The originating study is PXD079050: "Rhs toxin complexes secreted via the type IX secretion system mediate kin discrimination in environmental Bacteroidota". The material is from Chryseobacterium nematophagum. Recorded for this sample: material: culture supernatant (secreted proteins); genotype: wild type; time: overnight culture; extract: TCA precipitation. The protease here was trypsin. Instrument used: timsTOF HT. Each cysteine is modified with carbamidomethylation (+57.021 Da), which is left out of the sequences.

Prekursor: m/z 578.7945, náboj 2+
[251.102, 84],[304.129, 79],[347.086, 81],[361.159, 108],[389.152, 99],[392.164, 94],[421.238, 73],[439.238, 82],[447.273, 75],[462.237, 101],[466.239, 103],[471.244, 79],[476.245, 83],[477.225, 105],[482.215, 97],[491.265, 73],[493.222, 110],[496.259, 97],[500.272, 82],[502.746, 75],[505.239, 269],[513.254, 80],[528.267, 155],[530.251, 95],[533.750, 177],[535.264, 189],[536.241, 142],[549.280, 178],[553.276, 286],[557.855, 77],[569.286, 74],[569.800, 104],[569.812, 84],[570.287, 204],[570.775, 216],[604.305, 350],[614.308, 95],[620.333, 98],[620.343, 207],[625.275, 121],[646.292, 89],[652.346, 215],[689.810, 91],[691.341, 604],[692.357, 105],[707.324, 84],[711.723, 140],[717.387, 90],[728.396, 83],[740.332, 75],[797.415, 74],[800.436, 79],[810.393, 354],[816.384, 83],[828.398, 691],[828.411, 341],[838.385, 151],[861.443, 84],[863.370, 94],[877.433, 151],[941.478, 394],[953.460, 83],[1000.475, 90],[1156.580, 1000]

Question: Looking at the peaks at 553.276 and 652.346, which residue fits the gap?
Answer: Difference 99.070, in line with valine (V) (residue mass 99.068).

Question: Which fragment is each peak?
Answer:
505.239  y4
604.305  y5 +V
691.341  y6 +S
828.398  y7 +H
941.478  y8 +L
471.244  y8^2
528.267  y9^2 +N
466.239  b4
553.276  b5 +S
652.346  b6 +V
953.460  b8 +WD
477.225  b8^2
810.393  y7-H2O
462.237  y8-H2O^2
535.264  b5-H2O
536.241  b5-NH3
570.287  p-NH3^2

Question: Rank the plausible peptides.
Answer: TNLHSVWDGK (prob. 99%)

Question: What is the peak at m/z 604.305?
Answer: The signal at m/z 604.305 corresponds to y5, namely the last 5 residues (VWDGK), charge 1+.

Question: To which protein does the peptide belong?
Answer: S1/P1 Nuclease (D1631_11195, A0A3M7THI7), residues 167 to 176 (not unique: other genes encoding it, 1).

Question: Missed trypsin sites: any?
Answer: No missed cleavages.